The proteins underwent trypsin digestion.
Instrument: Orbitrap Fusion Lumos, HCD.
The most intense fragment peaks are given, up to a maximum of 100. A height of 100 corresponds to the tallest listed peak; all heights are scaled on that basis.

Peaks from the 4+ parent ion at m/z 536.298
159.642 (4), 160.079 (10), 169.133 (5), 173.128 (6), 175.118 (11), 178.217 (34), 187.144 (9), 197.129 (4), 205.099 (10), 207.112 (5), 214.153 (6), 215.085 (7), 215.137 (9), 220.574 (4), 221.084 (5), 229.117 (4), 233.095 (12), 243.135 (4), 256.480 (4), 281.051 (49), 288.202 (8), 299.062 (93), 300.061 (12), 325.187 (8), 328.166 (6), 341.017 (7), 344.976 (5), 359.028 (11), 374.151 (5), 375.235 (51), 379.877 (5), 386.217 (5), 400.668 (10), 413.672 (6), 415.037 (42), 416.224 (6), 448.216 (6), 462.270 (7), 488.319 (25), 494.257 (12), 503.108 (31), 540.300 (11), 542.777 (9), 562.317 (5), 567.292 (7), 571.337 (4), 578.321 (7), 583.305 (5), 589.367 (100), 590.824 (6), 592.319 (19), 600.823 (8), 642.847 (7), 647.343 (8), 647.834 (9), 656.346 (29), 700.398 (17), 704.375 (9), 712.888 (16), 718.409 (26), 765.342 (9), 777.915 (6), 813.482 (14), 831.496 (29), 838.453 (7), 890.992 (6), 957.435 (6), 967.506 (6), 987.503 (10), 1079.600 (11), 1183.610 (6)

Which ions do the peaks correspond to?
| m/z | ion |
|---|---|
| 175.118 | y1 |
| 288.202 | y2 |
| 375.235 | y3 |
| 488.319 | y4 |
| 589.367 | y5 |
| 718.409 | y6 |
| 831.496 | y7 |
| 233.095 | b2 |
| 987.503 | b7 |
| 494.257 | b7²⁺ |
| 542.777 | b8²⁺ |
| 1183.610 | b9 |
| 592.319 | b9²⁺ |
| 656.346 | b10²⁺ |
| 712.888 | b11²⁺ |
| 700.398 | y6-H2O |
| 813.482 | y7-H2O |
| 215.085 | b2-H2O |
| 328.166 | b3-H2O |
| 583.305 | b9-H2O²⁺ |
| 647.343 | b10-H2O²⁺ |
| 647.834 | b10-NH3²⁺ |
| 704.375 | b11-NH3²⁺ |
| 205.099 | a2 |
| 169.133 | internal-PV-CO |
| 197.129 | internal-PV |
| 243.135 | internal-LE |
| 325.187 | internal-PVQ |

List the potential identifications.
MTLK(gg)NREPVQLETLSIR
Confidence: firm
Lower-ranked matches: none in contention

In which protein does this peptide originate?
Small nuclear ribonucleoprotein Sm D1 (SNRPD1, P62314), residues 45 to 61.

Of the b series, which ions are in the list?
b2, b7, b8, b9, b10 and b11.